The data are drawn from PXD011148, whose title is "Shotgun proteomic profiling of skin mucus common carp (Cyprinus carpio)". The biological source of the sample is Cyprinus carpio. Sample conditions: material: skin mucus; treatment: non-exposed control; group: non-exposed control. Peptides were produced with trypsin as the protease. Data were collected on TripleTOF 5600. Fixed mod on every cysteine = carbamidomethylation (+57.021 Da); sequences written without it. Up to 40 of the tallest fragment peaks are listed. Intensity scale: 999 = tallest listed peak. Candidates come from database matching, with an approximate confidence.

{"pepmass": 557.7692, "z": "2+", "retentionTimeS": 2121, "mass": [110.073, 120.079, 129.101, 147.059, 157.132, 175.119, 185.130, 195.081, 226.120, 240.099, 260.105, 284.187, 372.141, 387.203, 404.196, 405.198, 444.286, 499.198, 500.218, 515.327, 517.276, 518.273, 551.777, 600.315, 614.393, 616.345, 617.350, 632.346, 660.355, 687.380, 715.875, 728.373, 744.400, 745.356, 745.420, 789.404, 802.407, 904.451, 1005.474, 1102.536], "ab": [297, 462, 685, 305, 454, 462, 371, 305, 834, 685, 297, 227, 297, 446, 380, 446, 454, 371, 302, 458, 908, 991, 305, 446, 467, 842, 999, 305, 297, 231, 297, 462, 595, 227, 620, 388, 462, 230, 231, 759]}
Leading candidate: [Gln->pyro-Glu]-QQMQVLNDR
Est. probability: 0.99
Mods: cyclisation to pyroglutamate on the N-terminus
Elemental formula: C45H75N15O16S
Precursor mass error: +0.1 ppm
Share of listed intensity explained: 23%
Bonds covered: 6 of 8
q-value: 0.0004
Fragment annotation: y1 175.119; b2 240.099; y3 404.196; b4 499.198; y4 517.276; y5 616.345; y6 744.400